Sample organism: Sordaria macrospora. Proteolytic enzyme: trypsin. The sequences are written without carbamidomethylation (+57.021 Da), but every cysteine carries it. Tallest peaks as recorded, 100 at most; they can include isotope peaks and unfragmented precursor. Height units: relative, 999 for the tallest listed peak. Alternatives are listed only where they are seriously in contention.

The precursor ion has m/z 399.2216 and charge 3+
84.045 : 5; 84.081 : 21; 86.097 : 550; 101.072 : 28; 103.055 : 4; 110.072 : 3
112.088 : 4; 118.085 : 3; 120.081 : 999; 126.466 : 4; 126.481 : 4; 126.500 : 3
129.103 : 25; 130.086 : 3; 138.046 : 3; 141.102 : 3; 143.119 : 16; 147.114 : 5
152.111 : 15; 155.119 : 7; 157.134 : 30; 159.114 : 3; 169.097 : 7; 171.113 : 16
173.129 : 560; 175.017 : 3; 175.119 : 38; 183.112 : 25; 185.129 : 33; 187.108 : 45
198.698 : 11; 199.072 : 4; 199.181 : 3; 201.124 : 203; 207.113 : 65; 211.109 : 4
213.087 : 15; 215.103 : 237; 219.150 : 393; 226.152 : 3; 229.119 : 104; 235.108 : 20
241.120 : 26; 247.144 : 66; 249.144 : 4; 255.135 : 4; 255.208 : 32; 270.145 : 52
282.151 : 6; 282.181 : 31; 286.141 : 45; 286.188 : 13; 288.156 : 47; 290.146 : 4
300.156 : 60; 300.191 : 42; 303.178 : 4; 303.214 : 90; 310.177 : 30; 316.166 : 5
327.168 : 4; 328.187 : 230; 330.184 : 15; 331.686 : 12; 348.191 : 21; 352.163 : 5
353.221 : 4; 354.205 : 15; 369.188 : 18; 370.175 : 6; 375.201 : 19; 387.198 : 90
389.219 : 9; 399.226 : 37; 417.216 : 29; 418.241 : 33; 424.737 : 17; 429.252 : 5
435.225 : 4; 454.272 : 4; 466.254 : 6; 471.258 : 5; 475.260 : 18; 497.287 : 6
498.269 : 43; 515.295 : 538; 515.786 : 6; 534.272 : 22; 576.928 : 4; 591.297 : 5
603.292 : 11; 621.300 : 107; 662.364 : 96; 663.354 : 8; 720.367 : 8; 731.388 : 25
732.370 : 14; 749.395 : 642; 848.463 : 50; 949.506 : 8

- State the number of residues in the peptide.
  Length: 10 residues.

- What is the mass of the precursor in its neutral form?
  Applying (m/z − 1.00728) × 3 yields 1194.643 Da.

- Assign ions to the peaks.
  - y1 +K, 147.114
- y2 +R, 303.214
- y2^2+, 152.111
- y3 +D, 418.241
- y4 +P, 515.295
- y5 +F, 662.364
- y5^2+, 331.686
- y6 +S, 749.395
- y6^2+, 375.201
- y7 +V, 848.463
- y7^2+, 424.737
- y8 +T, 949.506
- y8^2+, 475.260
- b2 +FV, 247.144
- b3 +T, 348.191
- y1-H2O, 129.103
- y1-NH3, 130.086
- y2-NH3, 286.188
- y4-H2O, 497.287
- y4-NH3, 498.269
- y4-H2O^2+, 249.144
- y6-H2O, 731.388
- y6-NH3, 732.370
- y8-H2O^2+, 466.254
- y9-H2O^2+, 515.786
- b3-H2O, 330.184
- b4-H2O, 429.252
- b6-H2O, 663.354
- a2, 219.150
- int. VS-CO, 159.114
- int. VS-H2O, 169.097
- int. VT-CO, 173.129
- int. VT-H2O, 183.112
- int. VS, 187.108
- int. VT, 201.124
- int. SF-CO, 207.113
- int. PD, 213.087
- int. SF, 235.108
- int. TVS-H2O, 270.145
- int. VTV-H2O, 282.181
- int. TVS, 288.156
- int. VTV, 300.191
- int. PDR, 369.188
- int. TVSF, 435.225
- immonium K-NH3, 84.081
- immonium R-NH3, 112.088
- immonium F, 120.081

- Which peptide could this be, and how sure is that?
  - FVTVSFPDRK [0.99]

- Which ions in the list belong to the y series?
  y1, y2, y3, y4, y5, y6, y7 and y8.

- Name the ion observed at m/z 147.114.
  The m/z 147.114 peak is y1, meaning the last residue (K), charge 1+.